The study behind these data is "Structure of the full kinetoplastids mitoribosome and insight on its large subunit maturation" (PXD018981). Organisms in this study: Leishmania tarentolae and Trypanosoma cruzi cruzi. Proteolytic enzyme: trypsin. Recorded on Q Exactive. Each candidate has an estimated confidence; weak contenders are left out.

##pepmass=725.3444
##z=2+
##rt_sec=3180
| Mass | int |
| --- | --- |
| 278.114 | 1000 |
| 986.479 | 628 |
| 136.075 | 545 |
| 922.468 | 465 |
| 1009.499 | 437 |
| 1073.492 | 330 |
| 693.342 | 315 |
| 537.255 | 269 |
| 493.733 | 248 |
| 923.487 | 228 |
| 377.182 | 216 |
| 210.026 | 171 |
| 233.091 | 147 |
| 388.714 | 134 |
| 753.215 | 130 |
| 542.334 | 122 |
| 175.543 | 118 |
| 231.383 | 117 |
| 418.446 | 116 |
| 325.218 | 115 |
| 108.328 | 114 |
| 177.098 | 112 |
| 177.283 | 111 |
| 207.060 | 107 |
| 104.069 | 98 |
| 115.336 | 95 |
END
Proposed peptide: YNVSPTHM[+15.9949]SLRE
Certainty: 90%
PTMs: oxidation on M8; Calculated mass: 1448.6718 Da; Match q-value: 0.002; Species: Trypanosoma cruzi; Precursor neutral mass: 1448.674 Da; Order not shown by the fragments: Y1-N2, P5-E12
Peak labels: 136.075 is imm(Y), 278.114 is b2, 377.182 is b3, 493.733 is y8++, 537.255 is y9++, 693.342 is precursor-CH4SO++, 922.468 is y8-CH4SO, 986.479 is y8, 1009.499 is y9-CH4SO, 1073.492 is y9